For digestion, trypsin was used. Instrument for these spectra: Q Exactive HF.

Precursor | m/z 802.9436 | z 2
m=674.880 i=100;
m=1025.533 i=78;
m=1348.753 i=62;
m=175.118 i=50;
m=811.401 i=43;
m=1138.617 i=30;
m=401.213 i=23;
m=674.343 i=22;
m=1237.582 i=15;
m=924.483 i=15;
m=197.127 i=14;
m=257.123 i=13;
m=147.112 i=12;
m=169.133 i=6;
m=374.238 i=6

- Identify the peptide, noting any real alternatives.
  AGQPLLTLHTATPER - near certain

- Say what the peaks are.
  m/z 175.12: y1 +R
m/z 401.21: y3 +PE
m/z 674.34: y6 +TAT
m/z 811.40: y7 +H
m/z 924.48: y8 +L
m/z 1025.53: y9 +T
m/z 1138.62: y10 +L
m/z 1348.75: y12 +PL
m/z 674.88: y12++
m/z 257.12: b3 +AGQ

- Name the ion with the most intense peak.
  At m/z 674.880: y12++, corresponding to the last 12 residues (PLLTLHTATPER), charge 2+.